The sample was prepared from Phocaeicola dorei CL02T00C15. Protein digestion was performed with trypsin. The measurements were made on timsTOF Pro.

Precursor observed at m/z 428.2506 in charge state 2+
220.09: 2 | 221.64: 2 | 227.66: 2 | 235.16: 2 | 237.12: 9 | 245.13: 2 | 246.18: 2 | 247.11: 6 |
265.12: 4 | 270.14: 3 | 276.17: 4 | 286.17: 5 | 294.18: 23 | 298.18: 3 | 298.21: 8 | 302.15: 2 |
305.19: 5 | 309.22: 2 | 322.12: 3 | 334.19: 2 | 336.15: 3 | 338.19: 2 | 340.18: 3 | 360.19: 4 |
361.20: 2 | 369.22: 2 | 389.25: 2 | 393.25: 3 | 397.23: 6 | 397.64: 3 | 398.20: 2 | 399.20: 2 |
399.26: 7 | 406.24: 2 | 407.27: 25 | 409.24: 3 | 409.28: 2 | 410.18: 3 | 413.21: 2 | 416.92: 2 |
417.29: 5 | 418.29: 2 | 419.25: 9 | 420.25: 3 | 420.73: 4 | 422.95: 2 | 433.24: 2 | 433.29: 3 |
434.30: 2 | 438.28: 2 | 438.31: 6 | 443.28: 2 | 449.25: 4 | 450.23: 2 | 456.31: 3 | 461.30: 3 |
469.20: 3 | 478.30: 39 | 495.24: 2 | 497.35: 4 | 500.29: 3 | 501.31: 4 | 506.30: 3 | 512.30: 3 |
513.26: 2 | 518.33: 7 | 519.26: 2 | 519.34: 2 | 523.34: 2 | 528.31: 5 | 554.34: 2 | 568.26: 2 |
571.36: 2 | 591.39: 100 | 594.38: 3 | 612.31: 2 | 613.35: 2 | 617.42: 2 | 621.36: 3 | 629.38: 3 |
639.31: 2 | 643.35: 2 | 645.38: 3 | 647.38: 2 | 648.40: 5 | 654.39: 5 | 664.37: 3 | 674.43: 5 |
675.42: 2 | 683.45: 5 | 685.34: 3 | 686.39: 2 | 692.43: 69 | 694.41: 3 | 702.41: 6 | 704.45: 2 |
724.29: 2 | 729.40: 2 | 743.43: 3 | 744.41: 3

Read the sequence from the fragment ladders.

For precursor m/z 428.2506 and charge 2+: neutral mass 854.487 Da.

y series, read from the C-terminus, starting from water plus a proton (19.018):
y2 294.18: +275.16 = a mass that would fit F + K
y3 407.27: +113.09 = L/I
y4 478.30: +71.03 = A
y5 591.39: +113.09 = L/I
y6 692.43: +101.04 = T
From the last y ion to the whole peptide (MH+): 163.06 = Y

Putting the steps together: YTLAL[275.16]. This is not a full sequence. L is written for L/I.

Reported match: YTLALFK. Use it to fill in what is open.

275.16 Da is FK, whose residues add up to 275.163.
Total: 854.490 Da calculated, 854.487 Da from the precursor.

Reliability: high
Peak assignments:
237.12: a2
247.11: b2-H2O
265.12: b2
286.17: int(TLA)
294.18: y2
298.21: int(LAL)
360.19: b3-H2O
389.25: y3-H2O
399.26: int(TLAL)
407.27: y3
419.25: prec-H2O(2+)
478.30: y4
591.39: y5
674.43: y6-H2O
692.43: y6